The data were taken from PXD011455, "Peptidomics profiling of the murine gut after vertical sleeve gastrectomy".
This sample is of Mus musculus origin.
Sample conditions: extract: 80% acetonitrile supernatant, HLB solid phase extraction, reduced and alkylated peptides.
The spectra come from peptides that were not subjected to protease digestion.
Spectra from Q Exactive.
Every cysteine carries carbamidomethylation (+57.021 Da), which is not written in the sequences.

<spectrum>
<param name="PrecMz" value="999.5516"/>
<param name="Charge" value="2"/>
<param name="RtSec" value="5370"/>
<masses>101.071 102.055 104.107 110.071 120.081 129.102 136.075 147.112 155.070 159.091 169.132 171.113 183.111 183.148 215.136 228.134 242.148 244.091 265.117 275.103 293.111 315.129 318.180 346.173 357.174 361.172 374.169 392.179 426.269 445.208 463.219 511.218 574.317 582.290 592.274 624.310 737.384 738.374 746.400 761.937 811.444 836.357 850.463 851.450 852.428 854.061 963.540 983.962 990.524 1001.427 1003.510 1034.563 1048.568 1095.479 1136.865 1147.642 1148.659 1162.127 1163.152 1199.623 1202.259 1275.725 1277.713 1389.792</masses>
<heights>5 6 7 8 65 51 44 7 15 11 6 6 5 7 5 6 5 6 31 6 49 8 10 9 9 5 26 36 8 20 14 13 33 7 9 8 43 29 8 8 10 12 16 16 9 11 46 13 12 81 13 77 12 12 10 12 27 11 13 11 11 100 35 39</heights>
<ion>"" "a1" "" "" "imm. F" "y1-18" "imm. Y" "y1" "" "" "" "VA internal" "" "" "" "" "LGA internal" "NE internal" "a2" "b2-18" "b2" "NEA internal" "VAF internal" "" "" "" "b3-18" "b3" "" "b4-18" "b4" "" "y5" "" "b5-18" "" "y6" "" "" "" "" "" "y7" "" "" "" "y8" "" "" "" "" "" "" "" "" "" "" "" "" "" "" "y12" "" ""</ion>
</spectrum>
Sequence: EYVAFLGALALIYNEALK
Est. probability: 99%
Theoretical neutral mass: 1997.0874 Da | Mass error: +0.6 ppm | Explained intensity: 51% | Bond coverage: 9 of 17 | Neutral mass: 1997.089 Da | Order not fixed by the main ion series: E1-Y2, F5-L6, G7-A10, N14-L17